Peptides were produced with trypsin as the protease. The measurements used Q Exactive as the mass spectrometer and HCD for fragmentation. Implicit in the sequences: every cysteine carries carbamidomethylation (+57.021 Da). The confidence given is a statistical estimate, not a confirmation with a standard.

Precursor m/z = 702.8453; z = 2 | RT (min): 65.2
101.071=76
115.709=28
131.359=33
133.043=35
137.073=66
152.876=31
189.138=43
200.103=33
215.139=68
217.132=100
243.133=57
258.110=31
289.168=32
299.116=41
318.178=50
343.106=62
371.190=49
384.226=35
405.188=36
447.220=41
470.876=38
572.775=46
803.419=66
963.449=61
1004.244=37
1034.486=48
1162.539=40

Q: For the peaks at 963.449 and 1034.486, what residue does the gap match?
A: The peaks are 71.037 apart, matching alanine (A) with residue mass 71.037.

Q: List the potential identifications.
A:
1. LEQACVGTVENGK (almost certain, 99%)

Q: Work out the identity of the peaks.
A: 101.071: imm Q | 133.043: imm C(cam) | 200.103: QA internal | 215.139: a2 | 243.133: b2 | 318.178: y3 | 371.190: b3 | 447.220: y4 | 572.775: y11-H2O++ | 803.419: y8 | 963.449: y9 | 1034.486: y10 | 1162.539: y11

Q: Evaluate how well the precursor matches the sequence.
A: Calculated m/z: 702.8430; error: +3.2 ppm.

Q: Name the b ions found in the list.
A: b2 and b3.